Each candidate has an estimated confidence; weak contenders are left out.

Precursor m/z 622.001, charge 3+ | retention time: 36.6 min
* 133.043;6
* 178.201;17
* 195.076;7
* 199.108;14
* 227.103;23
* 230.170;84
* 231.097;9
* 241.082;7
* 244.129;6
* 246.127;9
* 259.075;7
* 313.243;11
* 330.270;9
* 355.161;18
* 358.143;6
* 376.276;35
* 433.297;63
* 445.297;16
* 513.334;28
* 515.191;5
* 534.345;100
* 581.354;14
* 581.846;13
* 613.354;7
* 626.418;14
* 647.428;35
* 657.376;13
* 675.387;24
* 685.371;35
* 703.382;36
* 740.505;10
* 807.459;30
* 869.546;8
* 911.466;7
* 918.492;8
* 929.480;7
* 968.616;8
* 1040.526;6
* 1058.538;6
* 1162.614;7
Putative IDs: {"EESK(tmt)PEQC(cam)LTGK(tmt)": "99%"}
Formula: C73[13C]8H136N18[15N]2O27S; Calculated monoisotopic mass: 1862.9814 Da; Explained intensity: 73%; Cleavages seen: 7 of 11; Precursor neutral mass: 1862.981 Da; Residues whose order the peaks leave open: E1-K4, P5-E6
Fragment matches:
y1: 376.276
y2: 433.297
y3: 534.345
y4: 647.428
y5: 807.459
b4: 703.382
b6: 929.480
y6-NH3: 918.492
b2-H2O: 241.082
b4-H2O: 685.371
b6-H2O: 911.466
a2: 231.097
a4: 675.387
int. PE-CO: 199.108
int. PE: 227.103
int. PEQ: 355.161
int. SK(tmt): 445.297
int. PEQC(cam): 515.191
immonium C(cam): 133.043
whole tag: 230.170

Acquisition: The sample derives from Mus musculus. Experimental condition: run type: fraction series; material: liver; genotype: Hlcs floxed; time: 24 h fasted; tmt mix: eGFP-injected control and iCre-injected Hlcs liver knockout; fraction: 20. Proteolysis was carried out with trypsin. Instrument = Orbitrap Fusion Lumos; fragmentation = HCD.